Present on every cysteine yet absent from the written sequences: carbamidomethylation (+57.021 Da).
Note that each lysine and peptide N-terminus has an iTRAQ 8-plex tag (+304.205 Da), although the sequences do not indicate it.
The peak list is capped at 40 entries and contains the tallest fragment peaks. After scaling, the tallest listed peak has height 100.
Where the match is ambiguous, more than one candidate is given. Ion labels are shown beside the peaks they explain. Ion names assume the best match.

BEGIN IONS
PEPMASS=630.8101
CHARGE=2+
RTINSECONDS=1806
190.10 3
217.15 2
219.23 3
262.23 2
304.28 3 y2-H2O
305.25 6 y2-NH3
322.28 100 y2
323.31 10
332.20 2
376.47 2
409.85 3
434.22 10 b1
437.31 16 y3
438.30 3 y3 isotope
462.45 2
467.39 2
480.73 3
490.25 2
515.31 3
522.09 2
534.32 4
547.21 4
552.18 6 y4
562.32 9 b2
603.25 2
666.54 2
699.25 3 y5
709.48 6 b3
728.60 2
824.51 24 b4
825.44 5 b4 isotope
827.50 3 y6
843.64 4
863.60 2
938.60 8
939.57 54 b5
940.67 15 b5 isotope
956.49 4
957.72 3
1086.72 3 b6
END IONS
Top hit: EQFN[Deamidated]DFR
Match confidence: 99%
Mods: deamidation on N4
Formula: C49[13C]7H81N14[15N]O18
Error: -2.6 ppm
Intensity explained: 78%
Bond coverage: 6 of 6
Protein: Reticulocalbin-1 (Rcn1, D3ZUB0)
Location: 244-250

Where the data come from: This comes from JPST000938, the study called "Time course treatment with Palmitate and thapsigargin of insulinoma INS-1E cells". Organism: Rattus rattus. Experimental condition: material: INS-1E insulinoma cells; strain: INS-1E. Digestion of the proteins employed trypsin. Note that the data were acquired on LTQ Orbitrap Velos with CID fragmentation. Low-resolution MS/MS; allow 0.5 m/z on fragment masses.